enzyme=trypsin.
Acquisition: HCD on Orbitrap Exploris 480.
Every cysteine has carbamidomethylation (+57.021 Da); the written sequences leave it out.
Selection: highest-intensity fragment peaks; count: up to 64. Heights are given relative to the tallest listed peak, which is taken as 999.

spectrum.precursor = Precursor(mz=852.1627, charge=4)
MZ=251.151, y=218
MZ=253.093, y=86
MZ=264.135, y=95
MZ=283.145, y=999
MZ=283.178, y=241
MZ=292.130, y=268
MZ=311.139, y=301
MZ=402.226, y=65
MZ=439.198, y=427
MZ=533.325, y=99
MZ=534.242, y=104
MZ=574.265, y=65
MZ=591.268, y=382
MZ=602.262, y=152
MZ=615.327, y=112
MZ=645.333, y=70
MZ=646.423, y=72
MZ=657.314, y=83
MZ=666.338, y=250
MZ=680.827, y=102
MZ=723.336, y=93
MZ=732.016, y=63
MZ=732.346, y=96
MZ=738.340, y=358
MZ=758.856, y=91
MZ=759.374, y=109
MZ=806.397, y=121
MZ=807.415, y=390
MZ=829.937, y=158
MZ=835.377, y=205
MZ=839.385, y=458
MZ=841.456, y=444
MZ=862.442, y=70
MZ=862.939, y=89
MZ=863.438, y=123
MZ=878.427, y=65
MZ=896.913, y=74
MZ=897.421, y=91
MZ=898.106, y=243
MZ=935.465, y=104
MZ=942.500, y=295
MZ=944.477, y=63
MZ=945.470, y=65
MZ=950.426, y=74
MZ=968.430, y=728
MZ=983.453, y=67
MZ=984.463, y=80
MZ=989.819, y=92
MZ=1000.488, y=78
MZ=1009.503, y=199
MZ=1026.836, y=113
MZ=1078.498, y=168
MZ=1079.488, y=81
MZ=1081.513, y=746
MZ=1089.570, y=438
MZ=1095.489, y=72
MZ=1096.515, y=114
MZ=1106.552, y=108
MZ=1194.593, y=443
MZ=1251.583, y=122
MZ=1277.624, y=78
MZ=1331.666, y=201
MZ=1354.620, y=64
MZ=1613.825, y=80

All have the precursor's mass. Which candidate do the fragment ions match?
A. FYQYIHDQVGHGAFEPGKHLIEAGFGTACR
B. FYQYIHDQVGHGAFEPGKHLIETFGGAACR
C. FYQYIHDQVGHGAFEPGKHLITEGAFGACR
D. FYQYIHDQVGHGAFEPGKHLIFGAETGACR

B. b and y ions matched in the spectrum: 22 for A, 25 for B, 22 for C and 22 for D.

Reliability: confident, 99%
Marked peaks: y5 at 534.242 | y6 at 591.268 | y7 at 738.340 | y8 at 839.385 | y9 at 968.430 | y10 at 1081.513 | y11 at 1194.593 | y12 at 1331.666 | y12(2+) at 666.338 | y15 at 1613.825 | y15(2+) at 807.415 | y17(2+) at 945.470 | y19(2+) at 1009.503 | y21(2+) at 1106.552 | y24(2+) at 1277.624 | y26(3+) at 935.465 | y27(3+) at 989.819 | b2 at 311.139 | b3 at 439.198 | b4 at 602.262 | b8 at 1095.489 | b10 at 1251.583 | b12(2+) at 723.336 | b13(2+) at 758.856 | b15(2+) at 896.913 | y9-18 at 950.426 | y16-18(2+) at 862.939 | y19-18(2+) at 1000.488 | b6-17 at 835.377 | a2 at 283.145 | a4 at 574.265 | internal-IH at 251.151 | internal-HD at 253.093 | internal-YQ-28 at 264.135 | internal-PGK at 283.178 | internal-YQ at 292.130 | internal-PGKHL at 533.325 | y16-18(2+) M+1 at 863.438 | b15(2+) M+1 at 897.421